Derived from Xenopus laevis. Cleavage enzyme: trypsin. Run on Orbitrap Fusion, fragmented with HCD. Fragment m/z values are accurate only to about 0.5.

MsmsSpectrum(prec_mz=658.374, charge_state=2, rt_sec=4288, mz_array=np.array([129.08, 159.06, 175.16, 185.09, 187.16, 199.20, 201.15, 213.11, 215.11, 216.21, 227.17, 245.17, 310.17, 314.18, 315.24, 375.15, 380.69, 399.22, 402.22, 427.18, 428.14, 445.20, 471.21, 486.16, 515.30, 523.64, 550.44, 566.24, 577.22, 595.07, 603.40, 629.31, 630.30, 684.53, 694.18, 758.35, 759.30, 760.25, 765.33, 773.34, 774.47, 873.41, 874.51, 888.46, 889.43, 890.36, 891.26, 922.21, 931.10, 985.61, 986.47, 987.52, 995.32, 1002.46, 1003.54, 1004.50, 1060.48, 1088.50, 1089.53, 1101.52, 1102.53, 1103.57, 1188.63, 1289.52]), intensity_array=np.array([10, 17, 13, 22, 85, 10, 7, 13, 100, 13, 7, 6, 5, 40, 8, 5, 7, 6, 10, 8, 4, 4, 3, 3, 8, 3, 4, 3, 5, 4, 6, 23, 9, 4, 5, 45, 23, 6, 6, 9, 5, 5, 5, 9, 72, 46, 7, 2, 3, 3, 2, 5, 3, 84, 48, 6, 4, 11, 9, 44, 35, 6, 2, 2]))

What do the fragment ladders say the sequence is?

Precursor m/z 658.374, charge 2+, neutral mass 1314.733 Da.

Stepping through the y ions from the C-terminus, beginning from water plus a proton (19.018):
y1 175.16: +156.14 = R
y3 402.22: +227.06 = a gap that fits A + R, or K/Q + V, or L/I + N (order open)
y4 515.30: +113.08 = L/I
y5 629.31: +114.01 = N
y6 758.35: +129.04 = E
y7 889.43: +131.08 = M
y8 1002.46: +113.03 = L/I
y9 1101.52: +99.06 = V
Delta mass, final y ion to intact peptide (MH+): 214.22 = a gap that fits D + V, or L/I + T (order open)

b ladder (N-terminus first), start = proton (1.007):
b2 215.11: +214.10 = a gap that fits D + V, or L/I + T (order open)
b3 314.18: +99.07 = V
b4 427.18: +113.00 = L/I

Reading, N- to C-terminus: (214.10 Da)VLMENL(227.06 Da)R (unresolved stretches are given as masses). Leu and Ile weigh the same, so both are written L.

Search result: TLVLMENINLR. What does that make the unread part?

The gap of 214.10 is TL, calculated 214.132.
The gap of 227.06 is NL, calculated 227.127.
Its calculated mass is 1314.733 Da, and the precursor gives 1314.733.

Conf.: high, 99%
Interpreted peaks: [(175.16, "y1"), (402.22, "y3"), (515.30, "y4"), (629.31, "y5"), (758.35, "y6"), (889.43, "y7"), (445.20, "y7²⁺"), (1002.46, "y8"), (1101.52, "y9"), (215.11, "b2"), (314.18, "b3"), (427.18, "b4"), (187.16, "a2"), (399.22, "a4"), (773.34, "a7"), (630.30, "y5 M+1"), (759.30, "y6 M+1"), (890.36, "y7 M+1"), (1003.54, "y8 M+1"), (1102.53, "y9 M+1")]